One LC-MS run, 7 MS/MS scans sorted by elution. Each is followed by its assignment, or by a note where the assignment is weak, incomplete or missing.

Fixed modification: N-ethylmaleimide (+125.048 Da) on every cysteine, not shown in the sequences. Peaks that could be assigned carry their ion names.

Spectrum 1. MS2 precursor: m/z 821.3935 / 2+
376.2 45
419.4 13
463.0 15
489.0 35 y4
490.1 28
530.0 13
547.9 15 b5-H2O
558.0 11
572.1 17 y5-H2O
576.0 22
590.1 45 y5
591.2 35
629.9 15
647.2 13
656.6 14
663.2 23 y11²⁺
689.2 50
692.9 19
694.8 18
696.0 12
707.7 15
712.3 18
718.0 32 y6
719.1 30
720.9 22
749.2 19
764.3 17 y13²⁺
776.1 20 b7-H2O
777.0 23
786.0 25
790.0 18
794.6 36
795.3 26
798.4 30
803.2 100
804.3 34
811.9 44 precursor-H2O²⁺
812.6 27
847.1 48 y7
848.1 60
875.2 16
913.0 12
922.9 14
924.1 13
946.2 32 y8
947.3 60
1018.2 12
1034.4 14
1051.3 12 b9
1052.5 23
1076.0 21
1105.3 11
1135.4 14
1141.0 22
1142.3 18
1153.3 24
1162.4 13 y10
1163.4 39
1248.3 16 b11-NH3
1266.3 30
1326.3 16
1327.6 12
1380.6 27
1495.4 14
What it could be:
1. ISDYSEVEQTLNSR with an M+1 precursor: 99%
Mods: none
Residues whose order the peaks leave open: S2-D3, S5-E6, L11-R14

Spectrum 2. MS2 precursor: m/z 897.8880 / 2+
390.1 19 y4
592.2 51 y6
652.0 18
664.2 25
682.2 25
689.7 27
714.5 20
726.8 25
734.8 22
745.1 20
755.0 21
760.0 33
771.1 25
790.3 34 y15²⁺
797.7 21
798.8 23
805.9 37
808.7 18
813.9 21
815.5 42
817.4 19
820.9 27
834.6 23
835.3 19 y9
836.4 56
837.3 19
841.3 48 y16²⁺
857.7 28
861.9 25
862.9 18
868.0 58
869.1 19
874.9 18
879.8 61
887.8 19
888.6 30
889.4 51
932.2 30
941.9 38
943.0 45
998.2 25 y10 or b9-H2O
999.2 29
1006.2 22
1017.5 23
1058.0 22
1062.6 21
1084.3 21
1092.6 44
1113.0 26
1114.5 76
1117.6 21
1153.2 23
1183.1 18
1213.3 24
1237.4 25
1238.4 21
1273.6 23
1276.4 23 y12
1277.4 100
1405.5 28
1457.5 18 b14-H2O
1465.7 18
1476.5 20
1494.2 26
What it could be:
1. LTDGMYDYGSVAMAGDK with an M+1 precursor: 85%
2. none of these: 15%
Mods: none
Residues whose order the peaks leave open: D3-M5, Y6-Y8, G9-V11, A12-M13, A14-K17

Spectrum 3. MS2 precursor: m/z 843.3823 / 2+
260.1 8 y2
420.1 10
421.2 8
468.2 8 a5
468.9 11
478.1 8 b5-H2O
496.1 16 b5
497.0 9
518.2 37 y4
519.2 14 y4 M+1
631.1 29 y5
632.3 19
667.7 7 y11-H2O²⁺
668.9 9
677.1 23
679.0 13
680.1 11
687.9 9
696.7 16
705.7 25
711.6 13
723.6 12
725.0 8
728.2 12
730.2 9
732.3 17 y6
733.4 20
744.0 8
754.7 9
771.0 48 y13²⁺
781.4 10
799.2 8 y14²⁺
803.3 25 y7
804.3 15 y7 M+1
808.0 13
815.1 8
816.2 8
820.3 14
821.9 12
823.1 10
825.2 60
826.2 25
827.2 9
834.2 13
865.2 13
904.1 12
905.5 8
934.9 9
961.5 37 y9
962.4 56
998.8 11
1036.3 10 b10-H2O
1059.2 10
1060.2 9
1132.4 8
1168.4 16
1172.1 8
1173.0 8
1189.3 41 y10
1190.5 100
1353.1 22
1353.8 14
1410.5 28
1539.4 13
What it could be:
1. SGMGYCGTATIEELK with an M+1 precursor: 99%
Mods: only the fixed ones
Residues whose order the peaks leave open: M3-Y5, G7-T8, L14-K15

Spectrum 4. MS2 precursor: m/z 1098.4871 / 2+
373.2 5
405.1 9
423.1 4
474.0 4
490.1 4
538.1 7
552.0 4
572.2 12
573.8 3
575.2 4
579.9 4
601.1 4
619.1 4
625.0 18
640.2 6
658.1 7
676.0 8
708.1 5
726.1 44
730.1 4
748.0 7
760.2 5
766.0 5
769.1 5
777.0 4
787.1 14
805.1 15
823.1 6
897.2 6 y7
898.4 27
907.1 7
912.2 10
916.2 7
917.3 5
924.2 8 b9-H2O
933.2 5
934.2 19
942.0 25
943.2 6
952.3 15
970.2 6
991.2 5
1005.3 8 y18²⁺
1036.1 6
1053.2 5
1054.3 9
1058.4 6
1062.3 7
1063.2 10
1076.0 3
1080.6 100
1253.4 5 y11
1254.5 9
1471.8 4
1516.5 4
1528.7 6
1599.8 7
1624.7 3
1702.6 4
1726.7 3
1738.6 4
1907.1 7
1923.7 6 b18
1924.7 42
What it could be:
1. DAHGLADFDGTPTFEYADPR with an M+1 precursor: 25%
2. none of these: 75%

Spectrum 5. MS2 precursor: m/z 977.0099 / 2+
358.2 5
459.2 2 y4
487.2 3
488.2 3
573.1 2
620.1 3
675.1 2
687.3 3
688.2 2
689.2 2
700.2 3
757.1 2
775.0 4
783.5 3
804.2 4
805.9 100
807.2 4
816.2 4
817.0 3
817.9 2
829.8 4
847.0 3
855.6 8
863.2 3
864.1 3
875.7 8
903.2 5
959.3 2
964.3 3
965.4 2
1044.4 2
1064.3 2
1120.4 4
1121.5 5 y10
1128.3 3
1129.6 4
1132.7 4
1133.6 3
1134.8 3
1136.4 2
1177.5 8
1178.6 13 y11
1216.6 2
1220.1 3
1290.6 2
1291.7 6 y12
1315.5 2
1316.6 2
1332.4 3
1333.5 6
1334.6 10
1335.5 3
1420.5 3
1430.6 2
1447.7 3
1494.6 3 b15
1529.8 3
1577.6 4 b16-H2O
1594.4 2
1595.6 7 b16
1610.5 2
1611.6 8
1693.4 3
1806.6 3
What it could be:
1. IGGASFELGGVTYQ[Deamidated]LTPNK: 75%
2. IGGASFELGGVTYQLTPNK with an M+1 precursor: 10%
3. none of these: 15%
Deamidation and a 13C precursor both add about 1 Da.

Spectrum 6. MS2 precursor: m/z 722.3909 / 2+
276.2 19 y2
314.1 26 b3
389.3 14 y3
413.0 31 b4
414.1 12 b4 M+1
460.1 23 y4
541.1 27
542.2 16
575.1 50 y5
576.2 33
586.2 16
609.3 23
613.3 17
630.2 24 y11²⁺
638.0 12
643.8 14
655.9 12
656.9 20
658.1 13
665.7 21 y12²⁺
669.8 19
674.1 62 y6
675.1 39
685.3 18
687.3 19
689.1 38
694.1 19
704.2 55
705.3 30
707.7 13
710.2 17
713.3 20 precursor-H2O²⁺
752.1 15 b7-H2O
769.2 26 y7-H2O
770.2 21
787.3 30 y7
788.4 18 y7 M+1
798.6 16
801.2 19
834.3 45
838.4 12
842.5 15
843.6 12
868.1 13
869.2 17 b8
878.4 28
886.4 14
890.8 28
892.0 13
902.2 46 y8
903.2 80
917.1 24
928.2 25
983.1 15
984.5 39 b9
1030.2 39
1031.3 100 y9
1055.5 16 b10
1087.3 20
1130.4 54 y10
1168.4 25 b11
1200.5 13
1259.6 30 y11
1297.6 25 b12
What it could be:
1. LAEVQ[Deamidated]DIVDAIEK: 85%
2. none of these: 15%
Mods: deamidation on Q5
Residues whose order the peaks leave open: none

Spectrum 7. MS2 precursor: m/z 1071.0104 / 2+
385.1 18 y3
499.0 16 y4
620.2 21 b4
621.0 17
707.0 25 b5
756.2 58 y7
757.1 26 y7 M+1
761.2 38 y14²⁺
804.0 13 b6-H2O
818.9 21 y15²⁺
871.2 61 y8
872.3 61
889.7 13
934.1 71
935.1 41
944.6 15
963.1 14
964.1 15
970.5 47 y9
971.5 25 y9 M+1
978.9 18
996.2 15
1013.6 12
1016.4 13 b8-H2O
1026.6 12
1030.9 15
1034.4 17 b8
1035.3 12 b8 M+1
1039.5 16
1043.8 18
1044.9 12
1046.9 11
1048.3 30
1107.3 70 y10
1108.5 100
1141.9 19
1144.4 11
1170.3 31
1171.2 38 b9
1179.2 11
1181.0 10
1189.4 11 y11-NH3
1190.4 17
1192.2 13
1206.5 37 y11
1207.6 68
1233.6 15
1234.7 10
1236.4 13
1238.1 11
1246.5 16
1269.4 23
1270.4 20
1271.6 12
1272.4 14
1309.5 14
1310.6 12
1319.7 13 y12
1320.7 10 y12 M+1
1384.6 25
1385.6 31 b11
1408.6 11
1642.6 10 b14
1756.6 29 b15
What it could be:
1. CFEDSN[Deamidated]IVHVDGSINPLR: 70%
2. CFEDSNIVHVDGSINPLR with an M+1 precursor: 20%
Deamidation and a 13C precursor both add about 1 Da.

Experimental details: For digestion, trypsin was used. Instrument used: Orbitrap Fusion Lumos. Fragmentation used: CID. Expect fragment mass errors of up to 0.5 m/z.